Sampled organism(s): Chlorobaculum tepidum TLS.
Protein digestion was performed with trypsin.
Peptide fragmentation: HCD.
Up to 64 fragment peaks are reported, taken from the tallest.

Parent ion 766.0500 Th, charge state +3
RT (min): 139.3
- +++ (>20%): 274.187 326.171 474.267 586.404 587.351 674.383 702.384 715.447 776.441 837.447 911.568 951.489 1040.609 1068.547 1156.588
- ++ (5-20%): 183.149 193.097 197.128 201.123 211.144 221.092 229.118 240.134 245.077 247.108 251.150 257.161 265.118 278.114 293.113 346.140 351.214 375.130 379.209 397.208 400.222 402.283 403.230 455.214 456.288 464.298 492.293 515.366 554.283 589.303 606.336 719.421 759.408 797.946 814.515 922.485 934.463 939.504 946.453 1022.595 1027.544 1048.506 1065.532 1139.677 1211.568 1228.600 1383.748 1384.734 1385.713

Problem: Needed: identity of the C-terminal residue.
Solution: The residue is arginine (R).

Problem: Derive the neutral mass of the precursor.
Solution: Applying (m/z − 1.00728) × 3 yields 2295.128 Da.

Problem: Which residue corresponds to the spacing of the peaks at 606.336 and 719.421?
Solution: The separation is 113.085, consistent with leucine or isoleucine (L/I) at residue mass 113.084.

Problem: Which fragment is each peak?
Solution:
274.187 y2
403.230 y3
474.267 y4
587.351 y5
674.383 y6
837.447 y7
951.489 y8
1065.532 y9
1228.600 y10
379.209 b4
492.293 b5
606.336 b6
719.421 b7
776.441 b8
939.504 b9
1068.547 b10
257.161 y2-NH3
934.463 y8-NH3
1048.506 y9-NH3
1211.568 y10-NH3
759.408 b8-NH3
922.485 b9-NH3
351.214 a4
464.298 a5
193.097 int GY-CO
201.123 int SI
221.092 int GY
229.118 int EV
251.150 int LH
265.118 int YE-CO
278.114 int YN
293.113 int YE

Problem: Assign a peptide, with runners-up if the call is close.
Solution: GALHLNLGYEYNNYSIAEVR
Chance of being right: 0.99
Not ruled out: none

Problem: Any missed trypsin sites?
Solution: None were missed.

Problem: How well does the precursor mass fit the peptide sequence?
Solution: Error -0.1 ppm vs. calculated m/z 766.0501.

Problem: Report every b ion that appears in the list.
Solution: b4, b5, b6, b7, b8, b9 and b10.

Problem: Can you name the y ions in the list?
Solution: y2, y3, y4, y5, y6, y7, y8, y9 and y10.